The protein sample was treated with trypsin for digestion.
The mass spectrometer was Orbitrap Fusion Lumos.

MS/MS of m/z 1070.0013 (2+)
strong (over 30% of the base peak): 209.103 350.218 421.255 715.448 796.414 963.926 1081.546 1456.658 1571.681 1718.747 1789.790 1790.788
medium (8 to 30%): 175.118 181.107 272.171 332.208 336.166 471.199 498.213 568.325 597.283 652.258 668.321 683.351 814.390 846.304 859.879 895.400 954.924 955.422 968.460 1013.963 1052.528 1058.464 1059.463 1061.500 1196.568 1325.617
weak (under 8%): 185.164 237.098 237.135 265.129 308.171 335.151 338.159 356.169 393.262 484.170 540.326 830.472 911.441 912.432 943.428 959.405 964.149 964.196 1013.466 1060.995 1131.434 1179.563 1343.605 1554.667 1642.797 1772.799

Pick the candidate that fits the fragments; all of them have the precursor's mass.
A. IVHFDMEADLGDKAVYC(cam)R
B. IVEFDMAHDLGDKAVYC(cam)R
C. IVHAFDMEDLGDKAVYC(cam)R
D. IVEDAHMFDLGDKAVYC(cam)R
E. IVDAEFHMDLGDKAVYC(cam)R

C; IVHAFDMEDLGDKAVYC(cam)R. Count the b and y ions that match: 18 for A, 15 for B, 27 for C, 15 for D and 15 for E.

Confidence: 99%
Assignments:
b3	350.22
y6	796.41
y16^2+	963.93
y14	1718.75
y9	1081.55
y13	1571.68
b4	421.26
HA internal	209.10
y15 iso1	1790.79
y12	1456.66
y15	1789.79
y8	968.46
y11	1325.62
y10	1196.57
b6	683.35
y3	498.21
y1	175.12
HA-28 internal	181.11
HAFD internal	471.20
y16-17^2+	955.42
y4	597.28
b9 iso1	1059.46
y15^2+	895.40
b9	1058.46
y5	668.32
prec-17^2+	1061.50
b3-18	332.21
b5	568.33
y16-18^2+	954.92
b7	814.39
y14^2+	859.88
a5	540.33
VHA internal	308.17
VH internal	237.14
y7	911.44
a4	393.26
HAF internal	356.17
y2	335.15
a2	185.16
b12	1343.61
b8	943.43
prec-18^2+	1061.00
y13-17	1554.67
y17^2+	1013.47